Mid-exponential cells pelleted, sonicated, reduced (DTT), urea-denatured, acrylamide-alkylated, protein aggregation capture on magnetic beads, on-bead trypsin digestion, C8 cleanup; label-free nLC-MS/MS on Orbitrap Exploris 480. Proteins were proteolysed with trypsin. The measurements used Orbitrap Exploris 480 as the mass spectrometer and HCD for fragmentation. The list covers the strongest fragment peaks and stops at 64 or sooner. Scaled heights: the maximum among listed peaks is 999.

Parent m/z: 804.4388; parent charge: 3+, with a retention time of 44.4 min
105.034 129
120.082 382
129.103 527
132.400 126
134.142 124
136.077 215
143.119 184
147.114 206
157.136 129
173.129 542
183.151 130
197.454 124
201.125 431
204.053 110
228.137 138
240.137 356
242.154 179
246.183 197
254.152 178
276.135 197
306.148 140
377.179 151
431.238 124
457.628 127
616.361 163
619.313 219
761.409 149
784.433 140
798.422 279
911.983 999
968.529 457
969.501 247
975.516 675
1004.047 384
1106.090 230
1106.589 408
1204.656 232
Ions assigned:
y1 +K 147.11
y2 +V 246.18
y5 +IQE 616.36
y8 +PFD 975.52
y10 +TK 1204.66
y13 2+ +DYI 798.42
y16 2+ +GAV 911.98
y17 2+ +L 968.53
y18 2+ +A 1004.05
y20 2+ +GF 1106.09
b2 +VT 201.13
y1-H2O 129.10
b3-H2O 240.14
a2 173.13
int. GAV 228.14
int. GFA 276.14
int. TGF 306.15
immonium F 120.08
immonium Y 136.08
y20 2+ M+1 1106.59
Candidates, best first:
* VTGFALGAVDYITKPFDIQEVK (0.90)
PTMs: none | Calculated mass: 2410.2784 Da | Precursor error: +6.7 ppm | Intensity explained: 74% | From protein: histidine kinase (C3Y92_06945, A0A4P6HJF4) | Neutral mass: 2410.295 Da | Order not shown by the fragments: V1-T2, G3-F4, G7-V9, D10-I12, T13-K14, P15-D17, I18-E20